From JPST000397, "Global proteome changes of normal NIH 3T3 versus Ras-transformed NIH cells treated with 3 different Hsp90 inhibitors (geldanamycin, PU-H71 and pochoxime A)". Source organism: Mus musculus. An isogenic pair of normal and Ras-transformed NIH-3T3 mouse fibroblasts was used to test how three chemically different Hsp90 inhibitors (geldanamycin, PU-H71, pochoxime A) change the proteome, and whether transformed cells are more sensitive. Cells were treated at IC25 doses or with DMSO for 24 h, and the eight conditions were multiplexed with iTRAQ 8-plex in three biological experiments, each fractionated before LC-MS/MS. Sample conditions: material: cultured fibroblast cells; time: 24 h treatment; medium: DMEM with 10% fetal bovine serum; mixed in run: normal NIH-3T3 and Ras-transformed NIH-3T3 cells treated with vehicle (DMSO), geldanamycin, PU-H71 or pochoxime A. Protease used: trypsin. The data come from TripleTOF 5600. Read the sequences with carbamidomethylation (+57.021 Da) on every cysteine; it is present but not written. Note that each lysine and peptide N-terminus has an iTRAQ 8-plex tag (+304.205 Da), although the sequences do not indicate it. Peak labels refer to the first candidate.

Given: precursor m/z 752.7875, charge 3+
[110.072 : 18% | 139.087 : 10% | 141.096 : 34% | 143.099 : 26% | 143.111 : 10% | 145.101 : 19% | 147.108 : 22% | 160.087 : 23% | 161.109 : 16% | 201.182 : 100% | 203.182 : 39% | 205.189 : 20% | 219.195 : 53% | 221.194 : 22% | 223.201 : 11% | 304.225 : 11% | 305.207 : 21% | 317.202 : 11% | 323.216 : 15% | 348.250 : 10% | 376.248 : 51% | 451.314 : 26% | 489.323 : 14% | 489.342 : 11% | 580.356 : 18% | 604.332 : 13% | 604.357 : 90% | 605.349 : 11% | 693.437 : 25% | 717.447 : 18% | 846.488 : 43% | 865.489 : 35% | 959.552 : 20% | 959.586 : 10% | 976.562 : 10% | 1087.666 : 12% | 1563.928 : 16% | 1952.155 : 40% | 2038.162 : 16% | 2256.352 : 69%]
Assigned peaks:
451.31: y1+
580.36: y2+
693.44: y3+
865.49: y5+
376.25: b1+
489.34: b2+
604.36: b3+
717.45: b4+
846.49: b5+
959.59: b6+
1563.93: b9+
348.25: a1+
2256.35: prec+
605.35: int(KGD)
First choice: ALDLELKGDIEK
Posterior probability: 0.99
Next best: -
Modifications: only the fixed ones
Elemental formula: C80[13C]21H174N23[15N]3O30
Error: -4.3 ppm
Bonds covered: 10 of 11
Taxon: Mus musculus
Residues whose order the peaks leave open: G8-D9